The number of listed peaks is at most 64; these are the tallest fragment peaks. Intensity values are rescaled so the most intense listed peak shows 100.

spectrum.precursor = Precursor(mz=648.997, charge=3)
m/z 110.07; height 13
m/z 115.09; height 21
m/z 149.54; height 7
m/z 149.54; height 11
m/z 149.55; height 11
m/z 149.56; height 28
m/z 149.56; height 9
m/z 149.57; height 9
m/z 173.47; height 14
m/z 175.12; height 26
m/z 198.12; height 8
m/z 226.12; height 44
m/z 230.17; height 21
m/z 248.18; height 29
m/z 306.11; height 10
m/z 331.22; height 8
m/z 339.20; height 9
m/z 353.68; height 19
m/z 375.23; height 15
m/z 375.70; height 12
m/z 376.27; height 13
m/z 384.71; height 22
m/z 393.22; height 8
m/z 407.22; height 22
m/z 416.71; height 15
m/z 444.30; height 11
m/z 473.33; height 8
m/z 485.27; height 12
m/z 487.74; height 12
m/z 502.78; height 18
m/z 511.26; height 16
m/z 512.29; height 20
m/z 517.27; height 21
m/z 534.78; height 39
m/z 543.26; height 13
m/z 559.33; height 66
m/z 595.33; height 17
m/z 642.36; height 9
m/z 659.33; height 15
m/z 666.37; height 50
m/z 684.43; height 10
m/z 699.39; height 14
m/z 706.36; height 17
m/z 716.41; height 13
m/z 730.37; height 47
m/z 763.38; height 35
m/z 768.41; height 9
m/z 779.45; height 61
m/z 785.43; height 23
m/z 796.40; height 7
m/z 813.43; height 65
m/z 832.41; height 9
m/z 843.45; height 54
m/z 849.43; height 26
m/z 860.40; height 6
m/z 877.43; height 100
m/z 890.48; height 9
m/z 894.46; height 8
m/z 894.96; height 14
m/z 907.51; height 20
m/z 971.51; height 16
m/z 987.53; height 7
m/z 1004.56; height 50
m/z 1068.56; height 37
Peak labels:
175.12: y1+
375.23: y3+
512.29: y4+
659.33: y5+
730.37: y6+
843.45: y7+
971.51: y8+
1068.56: y9+
534.78: y9++
331.22: b1+
444.30: b2+
559.33: b3+
706.36: b4+
763.38: b5+
877.43: b6+
595.33: y5-CH4SO+
666.37: y6-CH4SO+
779.45: y7-CH4SO+
907.51: y8-CH4SO+
1004.56: y9-CH4SO+
502.78: y9-CH4SO++
642.36: b4-CH4SO+
699.39: b5-CH4SO+
813.43: b6-CH4SO+
860.40: b6-NH3+
849.43: a6+
339.20: int PQL
110.07: imm. H
230.17: tag ion
Best candidate: [TMT6plex]-TLDM[Oxidation]GNPQLAM[Oxidation]HSIR
Posterior probability: 0.99
Chemical formula: C78[13C]4H138N23[15N]O26S2 | Calculated mass: 1943.9760 Da | Measured neutral mass: 1943.969 Da

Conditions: The origin of the sample is Thermochaetoides thermophila. Conditions of this sample: strain: CGMCC 3.17990; material: mycelium; medium: CCM medium; time: 3 days growth; temperature: 30, 50 and 55 °C mixed in one TMT set; fraction: 4. Digestion of the proteins employed trypsin. Which instrument and fragmentation? Q Exactive Plus and HCD.